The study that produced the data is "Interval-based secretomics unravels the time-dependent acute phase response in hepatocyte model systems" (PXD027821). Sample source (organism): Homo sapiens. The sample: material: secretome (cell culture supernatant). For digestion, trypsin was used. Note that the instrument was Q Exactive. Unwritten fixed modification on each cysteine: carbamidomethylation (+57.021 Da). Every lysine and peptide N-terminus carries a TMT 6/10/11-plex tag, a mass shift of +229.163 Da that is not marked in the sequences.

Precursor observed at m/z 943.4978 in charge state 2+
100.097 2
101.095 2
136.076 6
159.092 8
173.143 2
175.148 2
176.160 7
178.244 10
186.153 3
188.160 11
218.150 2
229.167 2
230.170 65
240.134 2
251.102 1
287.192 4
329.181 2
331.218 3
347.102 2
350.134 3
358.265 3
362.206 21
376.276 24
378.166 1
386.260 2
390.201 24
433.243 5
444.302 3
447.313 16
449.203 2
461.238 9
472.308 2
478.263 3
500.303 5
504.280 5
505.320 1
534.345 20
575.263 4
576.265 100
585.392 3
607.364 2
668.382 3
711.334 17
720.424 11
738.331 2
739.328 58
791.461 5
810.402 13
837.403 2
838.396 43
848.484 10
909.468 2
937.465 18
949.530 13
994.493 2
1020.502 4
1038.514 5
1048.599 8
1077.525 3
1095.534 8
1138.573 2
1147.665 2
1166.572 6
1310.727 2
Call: CADYVVTGAWSAK [99%]
PTMs: only the fixed ones
Molecular formula: C79[13C]8H134N18[15N]2O24S
Theoretical neutral mass: 1884.9810 Da
Precursor error: +0.0 ppm
Intensity explained: 85%
Cleavages seen: 12 of 12
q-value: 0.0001
Protein's organism: Homo sapiens
Residues the ladder does not order: none
Fragment matches:
100.097 2 unknown
101.095 2 unknown
136.076 6 imm. Y
159.092 8 imm. W
173.143 2 unknown
175.148 2 unknown
176.160 7 unknown
178.244 10 unknown
186.153 3 unknown
188.160 11 unknown
218.150 2 unknown
229.167 2 unknown
230.170 65 cleaved tag
240.134 2 unknown
251.102 1 unknown
287.192 4 unknown
329.181 2 int VTGA
331.218 3 unknown
347.102 2 unknown
350.134 3 int ADY
358.265 3 y1-H2O
362.206 21 a1
376.276 24 y1
378.166 1 int DYV
386.260 2 unknown
390.201 24 b1
433.243 5 a2
444.302 3 unknown
447.313 16 y2
449.203 2 int ADYV
461.238 9 b2
472.308 2 unknown
478.263 3 unknown
500.303 5 unknown
504.280 5 unknown
505.320 1 unknown
534.345 20 y3
575.263 4 unknown
576.265 100 b3
585.392 3 unknown
607.364 2 unknown
668.382 3 unknown
711.334 17 a4
720.424 11 y4
738.331 2 unknown
739.328 58 b4
791.461 5 y5
810.402 13 a5
837.403 2 unknown
838.396 43 b5
848.484 10 y6
909.468 2 a6
937.465 18 b6
949.530 13 y7
994.493 2 unknown
1020.502 4 b7-H2O
1038.514 5 b7
1048.599 8 y8
1077.525 3 b8-H2O
1095.534 8 b8
1138.573 2 a9
1147.665 2 y9
1166.572 6 b9
1310.727 2 y10